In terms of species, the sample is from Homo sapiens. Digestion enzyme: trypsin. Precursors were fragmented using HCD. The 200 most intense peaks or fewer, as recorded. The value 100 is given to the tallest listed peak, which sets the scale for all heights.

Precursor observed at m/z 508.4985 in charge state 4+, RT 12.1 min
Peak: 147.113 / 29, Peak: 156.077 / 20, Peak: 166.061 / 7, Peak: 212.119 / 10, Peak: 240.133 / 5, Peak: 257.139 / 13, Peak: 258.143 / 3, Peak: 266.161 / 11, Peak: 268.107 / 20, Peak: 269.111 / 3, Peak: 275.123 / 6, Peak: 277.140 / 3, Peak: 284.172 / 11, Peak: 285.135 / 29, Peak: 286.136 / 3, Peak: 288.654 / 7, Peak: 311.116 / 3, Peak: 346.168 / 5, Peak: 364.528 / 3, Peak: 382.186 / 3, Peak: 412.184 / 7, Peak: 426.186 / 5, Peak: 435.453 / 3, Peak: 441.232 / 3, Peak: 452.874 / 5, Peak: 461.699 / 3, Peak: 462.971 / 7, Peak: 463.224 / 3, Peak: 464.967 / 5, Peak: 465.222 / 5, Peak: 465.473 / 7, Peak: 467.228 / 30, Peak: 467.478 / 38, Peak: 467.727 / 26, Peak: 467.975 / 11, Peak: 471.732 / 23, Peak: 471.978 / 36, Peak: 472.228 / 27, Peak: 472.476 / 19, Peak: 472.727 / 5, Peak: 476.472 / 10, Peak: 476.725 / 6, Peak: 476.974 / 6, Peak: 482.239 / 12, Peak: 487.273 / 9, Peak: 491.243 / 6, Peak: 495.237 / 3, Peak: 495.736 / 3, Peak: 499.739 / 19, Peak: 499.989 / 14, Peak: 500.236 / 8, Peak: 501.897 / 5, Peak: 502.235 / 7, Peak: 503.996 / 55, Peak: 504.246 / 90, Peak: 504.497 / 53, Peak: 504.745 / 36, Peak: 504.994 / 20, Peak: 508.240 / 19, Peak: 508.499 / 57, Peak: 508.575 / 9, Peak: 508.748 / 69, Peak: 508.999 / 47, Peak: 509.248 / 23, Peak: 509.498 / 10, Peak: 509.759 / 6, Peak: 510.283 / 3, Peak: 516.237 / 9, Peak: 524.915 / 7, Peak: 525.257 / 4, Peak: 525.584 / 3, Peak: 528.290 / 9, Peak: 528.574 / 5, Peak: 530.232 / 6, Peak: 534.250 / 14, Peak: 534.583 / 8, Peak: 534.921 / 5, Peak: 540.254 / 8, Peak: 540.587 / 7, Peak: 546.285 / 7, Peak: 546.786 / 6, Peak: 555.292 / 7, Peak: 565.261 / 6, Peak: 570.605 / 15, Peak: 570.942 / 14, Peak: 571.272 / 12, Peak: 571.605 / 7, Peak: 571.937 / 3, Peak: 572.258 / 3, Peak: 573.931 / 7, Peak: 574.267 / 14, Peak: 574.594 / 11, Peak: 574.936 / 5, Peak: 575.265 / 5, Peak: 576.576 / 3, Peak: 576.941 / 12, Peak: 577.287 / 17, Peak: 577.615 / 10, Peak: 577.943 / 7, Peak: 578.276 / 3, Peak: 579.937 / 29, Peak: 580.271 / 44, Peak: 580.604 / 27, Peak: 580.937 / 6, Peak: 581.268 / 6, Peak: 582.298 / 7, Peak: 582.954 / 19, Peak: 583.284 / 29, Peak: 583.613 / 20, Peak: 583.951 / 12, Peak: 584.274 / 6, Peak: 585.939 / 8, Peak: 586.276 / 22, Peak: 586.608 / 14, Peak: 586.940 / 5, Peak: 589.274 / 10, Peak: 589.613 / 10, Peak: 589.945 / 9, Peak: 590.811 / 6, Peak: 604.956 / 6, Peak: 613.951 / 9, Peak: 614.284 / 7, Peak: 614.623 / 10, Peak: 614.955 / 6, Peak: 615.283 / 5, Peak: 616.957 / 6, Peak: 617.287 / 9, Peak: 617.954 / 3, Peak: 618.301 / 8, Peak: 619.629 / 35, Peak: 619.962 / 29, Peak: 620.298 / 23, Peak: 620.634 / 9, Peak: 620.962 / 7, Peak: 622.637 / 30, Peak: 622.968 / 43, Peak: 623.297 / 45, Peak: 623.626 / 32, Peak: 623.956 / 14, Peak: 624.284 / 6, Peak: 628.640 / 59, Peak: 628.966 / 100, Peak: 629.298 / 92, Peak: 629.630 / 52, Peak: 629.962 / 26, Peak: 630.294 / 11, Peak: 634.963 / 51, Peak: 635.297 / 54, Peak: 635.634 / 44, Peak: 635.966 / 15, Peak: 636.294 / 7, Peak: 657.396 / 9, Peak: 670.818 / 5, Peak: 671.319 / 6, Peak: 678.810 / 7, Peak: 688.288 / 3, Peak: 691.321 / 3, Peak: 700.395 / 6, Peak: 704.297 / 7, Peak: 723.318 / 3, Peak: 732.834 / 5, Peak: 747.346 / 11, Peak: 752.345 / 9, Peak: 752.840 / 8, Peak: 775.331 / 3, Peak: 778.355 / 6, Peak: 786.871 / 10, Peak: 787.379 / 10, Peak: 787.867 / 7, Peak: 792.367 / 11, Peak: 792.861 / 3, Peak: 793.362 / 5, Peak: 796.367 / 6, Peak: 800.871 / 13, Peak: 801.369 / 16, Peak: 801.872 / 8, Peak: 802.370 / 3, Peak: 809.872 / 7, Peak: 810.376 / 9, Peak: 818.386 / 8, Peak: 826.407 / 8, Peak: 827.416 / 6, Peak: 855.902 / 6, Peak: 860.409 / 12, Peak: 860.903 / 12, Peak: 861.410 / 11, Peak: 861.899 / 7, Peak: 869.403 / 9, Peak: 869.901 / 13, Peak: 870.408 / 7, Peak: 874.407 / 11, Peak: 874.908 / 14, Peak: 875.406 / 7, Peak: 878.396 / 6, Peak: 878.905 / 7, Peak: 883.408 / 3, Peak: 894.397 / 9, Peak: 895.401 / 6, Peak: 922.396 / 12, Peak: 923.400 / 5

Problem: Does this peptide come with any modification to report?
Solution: Yes, it is modified: carbamidomethylation on C6 and carbamidomethylation on C9.

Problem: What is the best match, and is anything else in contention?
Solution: FHRYSC(cam)AHC(cam)RKPFHK
Reliability: secure, 99%

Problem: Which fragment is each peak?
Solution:
147.113,y1
212.119,b3-18^2+
257.139,a2
258.143,a2 isotope
266.161,y2-18
284.172,y2
285.135,b2
286.136,b2 isotope
346.168,b5^2+
382.186,int. PFH
426.186,b6^2+
441.232,b3
461.699,b7^2+
471.732,y14^4+
501.897,b11^3+
502.235,b11^3+ isotope
503.996,precursor-18^4+
504.246,precursor-17^4+
504.497,precursor-17^4+ isotope
504.745,precursor-17^4+ 2nd isotope
504.994,precursor-17^4+ 3rd isotope
508.499,precursor^4+
508.748,precursor^4+ isotope
508.999,precursor^4+ 2nd isotope
509.248,precursor^4+ 3rd isotope
510.283,y4-18
528.290,y4
530.232,b8^2+
534.250,b12^3+
534.583,b12^3+ isotope
534.921,b12^3+ 2nd isotope
555.292,y8^2+
582.298,y9-17^2+
582.954,y13^3+
583.284,y13^3+ isotope
583.613,y13^3+ 2nd isotope
583.951,y13^3+ 3rd isotope
590.811,y9^2+
628.640,y14^3+
628.966,b14^3+
629.298,b14^3+ isotope
629.630,b14^3+ 2nd isotope
629.962,b14^3+ 3rd isotope
752.345,b11^2+
752.840,b11^2+ isotope
786.871,y12-18^2+
787.379,y12-18^2+ isotope
792.367,b12-17^2+
792.861,b12-17^2+ isotope
793.362,b12-17^2+ 2nd isotope
800.871,b12^2+
801.369,b12^2+ isotope
801.872,b12^2+ 2nd isotope
802.370,b12^2+ 3rd isotope
874.407,b13^2+
874.908,b13^2+ isotope
875.406,b13^2+ 2nd isotope
922.396,b7
923.400,b7 isotope